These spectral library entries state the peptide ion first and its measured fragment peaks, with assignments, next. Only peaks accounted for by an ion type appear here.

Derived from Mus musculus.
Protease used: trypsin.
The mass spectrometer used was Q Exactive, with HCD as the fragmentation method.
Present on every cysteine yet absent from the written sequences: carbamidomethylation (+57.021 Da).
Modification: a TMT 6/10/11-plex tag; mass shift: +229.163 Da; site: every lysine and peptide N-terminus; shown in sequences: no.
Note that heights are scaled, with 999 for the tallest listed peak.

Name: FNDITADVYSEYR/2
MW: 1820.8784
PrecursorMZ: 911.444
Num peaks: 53
102.06 19 imm. E
112.09 60 imm. R-NH3
120.08 137 imm. F
136.08 355 imm. Y
157.11 34 y1-H2O
158.09 173 y1-NH3
173.09 36 int. TA
175.12 381 y1
199.07 20 int. SE-H2O
215.10 12 int. DV
217.08 31 int. SE
230.17 999 whole tag
233.09 34 int. YS-H2O
251.10 19 int. YS
288.12 95 int. TAD
321.16 170 y2-NH3
338.18 632 y2
349.24 195 a1
350.17 18 int. VYS
362.13 35 int. YSE-H2O
377.24 184 b1
380.14 39 int. YSE
463.28 49 a2
467.22 16 y3
491.28 137 b2
537.23 29 y4-NH3
554.26 38 y4
589.28 30 b3-NH3
606.31 998 b3
700.29 33 y5-NH3
717.32 47 y5
719.39 178 b4
798.38 23 y6-H2O
799.37 25 y6-NH3
802.43 48 b5-H2O
816.39 500 y6
820.44 81 b5
891.48 68 b6
902.44 28 precursor-H2O++
902.94 51 precursor-NH3++
931.41 37 y7
989.48 36 b7-NH3
1002.45 40 y8
1006.50 443 b7
1103.50 61 y9
1105.58 90 b8
1198.58 20 y10-H2O
1216.59 150 y10
1268.63 22 b9
1331.62 22 y11
1337.65 23 b10-H2O
1445.65 33 y12
1446.66 44 y12 iso1
How sure: firm

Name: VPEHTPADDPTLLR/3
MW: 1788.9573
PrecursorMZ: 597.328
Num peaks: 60
110.07 979 imm. H
112.09 19 imm. R-NH3
141.10 127 int. PA-CO
157.11 19 y1-H2O
158.09 54 y1-NH3
169.10 72 int. PA
171.11 36 int. TP-CO
175.12 248 y1
181.10 71 int. TP-H2O
199.11 55 int. TP
199.18 13 int. LL-CO
209.09 22 int. PE-H2O
221.10 49 int. HT-H2O
227.10 22 int. PE
227.18 14 int. LL
230.17 418 whole tag
239.11 55 int. HT
249.10 39 int. EH-H2O
267.11 30 int. EH
271.18 35 y2-NH3
284.12 54 int. PAD
288.20 29 y2
294.18 50 int. PTL-H2O
301.24 219 a1
312.19 56 int. PTL
329.24 624 b1
336.17 14 int. HTP
337.69 23 b4-H2O++
346.15 40 int. PEH-H2O
346.70 352 b4++
364.16 36 int. PEH
384.26 21 y3-NH3
388.22 38 b5-H2O++
397.22 101 b5++
399.15 101 int. PADD
401.29 22 y3
425.28 22 int. PTLL
426.29 38 b2
436.75 61 b6-H2O++
465.21 14 int. PEHT
499.27 14 y9++
502.33 16 y4
527.34 145 a3
529.78 66 b8-H2O++
555.33 700 b3
581.38 59 y5-H2O
582.36 36 y5-NH3
587.29 81 b9-H2O++
587.79 96 b9-H2O++ iso1
591.32 19 precursor-H2O+++
591.66 40 precursor-NH3+++
599.39 999 y5
609.32 29 y11-H2O++
664.40 39 a4
692.39 68 b4
714.41 79 y6
793.43 15 b5
829.44 40 y7
900.48 63 y8
997.53 85 y9
How sure: firm

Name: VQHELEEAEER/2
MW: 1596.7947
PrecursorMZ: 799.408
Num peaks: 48
102.06 84 imm. E
110.07 529 imm. H
112.09 112 imm. R-NH3
158.09 242 y1-NH3
175.12 986 y1
201.09 77 int. EA
215.14 54 int. EL-CO
230.17 146 whole tag
241.08 96 int. EE-H2O
243.13 68 int. EL
249.10 258 int. HE-H2O
259.09 76 int. EE
266.12 58 int. QH
267.11 183 int. HE
286.15 54 y2-H2O
287.14 91 y2-NH3
301.24 683 a1
304.16 891 y2
312.12 58 int. EEA-H2O
329.24 999 b1
330.13 54 int. EEA
372.18 57 int. ELE
395.17 62 int. QHE
418.75 115 b5++
429.30 116 a2
457.30 817 b2
483.27 197 b6++
487.21 56 y4-NH3
504.24 387 y4
547.79 128 b7++
566.36 191 a3
583.31 77 b8++
594.36 299 b3
633.28 248 y5
695.40 88 a4
723.40 327 b4
762.33 125 y6
836.48 153 b5
875.41 297 y7
965.53 119 b6
986.45 112 y8-H2O
1004.46 193 y8
1094.56 80 b7
1141.51 298 y9
1165.61 56 b8
1251.56 93 y10-H2O
1252.55 200 y10-NH3
1269.57 187 y10
How sure: firm

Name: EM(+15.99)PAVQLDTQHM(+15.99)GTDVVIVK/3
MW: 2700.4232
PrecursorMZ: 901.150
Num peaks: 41
101.07 69 imm. Q
110.07 804 imm. H
217.08 47 int. DT
228.13 51 int. VQ
230.11 31 int. TQ
230.17 623 whole tag
285.10 60 int. HM(+15.99)
331.22 209 a1
357.18 38 int. QLD
358.27 29 y1-H2O
359.21 364 b1
359.25 33 y1-NH3
367.17 35 int. TQH
376.28 999 y1
396.22 31 int. PAVQ
442.25 213 b2-CH4SO
475.34 625 y2
506.25 212 b2
588.43 563 y3
610.34 250 b4-CH4SO
624.34 46 int. PAVQLD
674.34 143 b4
687.50 372 y4
709.41 252 b5-CH4SO
745.41 33 a5
748.37 44 b11++
773.41 176 b5
786.57 258 y5
837.47 223 b6-CH4SO
950.55 75 b7-CH4SO
1002.64 55 y7
1014.55 37 b7
1059.66 244 y8
1065.58 181 b8-CH4SO
1129.58 59 b8
1142.70 165 y9-CH4SO
1166.62 44 b9-CH4SO
1279.75 32 y10-CH4SO
1294.69 110 b10-CH4SO
1295.69 116 b10-CH4SO iso1
1358.69 82 b10
How sure: firm

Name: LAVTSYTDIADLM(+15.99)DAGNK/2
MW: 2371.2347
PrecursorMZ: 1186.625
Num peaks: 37
136.08 37 imm. Y
230.17 999 whole tag
315.26 254 a1
343.25 491 b1
376.28 204 y1
386.30 89 a2
414.29 663 b2
473.29 22 y2-NH3
485.36 86 a3
490.32 69 y2
513.36 334 b3
547.34 113 y3
586.41 23 a4
596.40 31 b4-H2O
614.41 162 b4
618.38 448 y4
673.44 23 a5
683.43 81 b5-H2O
701.44 89 b5
733.40 70 y5
816.44 51 y6-CH4SO
836.51 32 a6
846.49 53 b6-H2O
864.50 47 b6
929.53 153 y7-CH4SO
965.55 21 b7
1044.55 42 y8-CH4SO
1062.57 20 b8-H2O
1080.58 146 b8
1115.59 46 y9-CH4SO
1154.63 42 precursor-CH4SO++
1155.12 72 precursor-CH4SO++ iso1
1193.66 20 b9
1194.66 28 b9 iso1
1228.67 36 y10-CH4SO
1264.69 18 b10
1379.73 52 b11
How sure: firm

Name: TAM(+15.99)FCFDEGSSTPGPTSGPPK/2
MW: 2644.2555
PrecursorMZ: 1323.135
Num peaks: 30
120.08 102 imm. F
155.08 88 int. PG
230.17 908 whole tag
245.08 29 int. DE
303.22 227 a1
331.22 393 b1
374.26 83 a2
376.28 999 y1
384.24 28 b2-H2O
402.26 450 b2
473.33 393 y2
485.29 328 b3-CH4SO
549.29 128 b3
552.37 37 y3-H2O
570.38 857 y3
627.40 578 y4
632.36 110 b4-CH4SO
714.43 320 y5
764.40 111 y14++
792.40 158 b5-CH4SO
912.54 228 y7
969.56 114 y8
1054.49 413 b7-CH4SO
1066.61 622 y9
1118.49 29 b7
1167.65 47 y10
1183.53 47 b8-CH4SO
1254.69 26 y11
1327.58 28 b10-CH4SO
1561.65 31 b12-H2O
How sure: firm